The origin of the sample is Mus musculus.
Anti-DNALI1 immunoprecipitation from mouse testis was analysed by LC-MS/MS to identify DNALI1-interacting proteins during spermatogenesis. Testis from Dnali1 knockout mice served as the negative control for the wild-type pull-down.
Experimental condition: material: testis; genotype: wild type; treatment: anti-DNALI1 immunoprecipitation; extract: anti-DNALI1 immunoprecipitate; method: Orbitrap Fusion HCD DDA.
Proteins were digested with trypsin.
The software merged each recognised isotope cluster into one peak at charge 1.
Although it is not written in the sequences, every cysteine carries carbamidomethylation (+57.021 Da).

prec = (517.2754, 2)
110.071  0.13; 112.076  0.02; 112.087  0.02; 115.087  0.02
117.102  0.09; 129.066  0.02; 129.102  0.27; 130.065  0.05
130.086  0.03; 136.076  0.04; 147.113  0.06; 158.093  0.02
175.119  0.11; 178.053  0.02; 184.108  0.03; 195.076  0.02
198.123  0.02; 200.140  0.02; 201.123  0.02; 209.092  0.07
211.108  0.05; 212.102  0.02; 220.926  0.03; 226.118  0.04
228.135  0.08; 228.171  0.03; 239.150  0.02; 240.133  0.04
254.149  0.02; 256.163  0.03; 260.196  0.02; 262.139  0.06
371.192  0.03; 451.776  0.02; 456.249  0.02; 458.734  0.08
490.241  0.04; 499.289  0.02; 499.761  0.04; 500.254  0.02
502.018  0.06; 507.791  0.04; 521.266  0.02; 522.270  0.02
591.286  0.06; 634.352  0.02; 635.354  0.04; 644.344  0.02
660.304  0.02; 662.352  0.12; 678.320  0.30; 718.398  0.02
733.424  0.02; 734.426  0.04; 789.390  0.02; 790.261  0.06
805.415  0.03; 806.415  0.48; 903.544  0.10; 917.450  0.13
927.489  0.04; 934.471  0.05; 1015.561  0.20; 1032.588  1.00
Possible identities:
- VQKSTWER | secure, 99%
Chemical formula: C45H72N14O14
Calculated mass: 1032.5352 Da
Precursor error: +1.0 ppm
Explained intensity: 32%
Neutral mass: 1032.536 Da
Residues the ladder does not order: W6-E7
Ions assigned: [(112.087, "imm R-NH3"), (158.093, "y1-NH3"), (175.119, "y1"), (200.140, "a2"), (211.108, "b2-NH3"), (228.135, "b2"), (458.734, "y7-H2O^2+"), (490.241, "y3"), (591.286, "y4"), (660.304, "y5-H2O"), (678.320, "y5"), (789.390, "y6-NH3"), (806.415, "y6"), (917.450, "y7-NH3"), (934.471, "y7")]